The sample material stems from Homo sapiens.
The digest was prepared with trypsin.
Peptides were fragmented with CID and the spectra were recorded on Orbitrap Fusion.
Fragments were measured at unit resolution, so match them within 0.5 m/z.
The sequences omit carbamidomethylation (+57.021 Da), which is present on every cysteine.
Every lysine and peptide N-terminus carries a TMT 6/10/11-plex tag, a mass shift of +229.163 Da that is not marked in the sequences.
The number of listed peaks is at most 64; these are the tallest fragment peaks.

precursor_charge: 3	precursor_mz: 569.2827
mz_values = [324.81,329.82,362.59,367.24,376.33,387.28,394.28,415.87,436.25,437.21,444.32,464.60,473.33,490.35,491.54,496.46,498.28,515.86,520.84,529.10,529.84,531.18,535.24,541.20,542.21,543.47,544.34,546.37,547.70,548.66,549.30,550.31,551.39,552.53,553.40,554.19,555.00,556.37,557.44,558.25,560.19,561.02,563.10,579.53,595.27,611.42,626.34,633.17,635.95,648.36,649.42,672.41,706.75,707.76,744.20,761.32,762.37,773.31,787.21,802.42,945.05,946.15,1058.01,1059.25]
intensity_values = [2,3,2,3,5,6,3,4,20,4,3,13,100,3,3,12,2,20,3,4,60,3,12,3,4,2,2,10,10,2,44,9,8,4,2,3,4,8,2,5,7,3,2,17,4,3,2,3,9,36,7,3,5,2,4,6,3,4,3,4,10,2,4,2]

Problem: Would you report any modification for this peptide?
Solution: Nope.

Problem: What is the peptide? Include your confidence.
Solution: HMCDGDIVIFNR
Chance of being right: 0.99
Also possible: none

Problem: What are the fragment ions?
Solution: y3 = 436.25 | y4 = 549.30 | y5 = 648.36 | b1 = 367.24 | b2 = 498.28 | b4 = 773.31 | b6^2 = 473.33 | b7^2 = 529.84 | b8^2 = 579.53 | b9^2 = 635.95 | y9-H2O^2 = 515.86 | y3 isotope = 437.21 | y4 isotope = 550.31 | y5 isotope = 649.42

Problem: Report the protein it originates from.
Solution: DNA-directed RNA polymerase II subunit RPB1 (POLR2A, P24928), residues 449 to 460.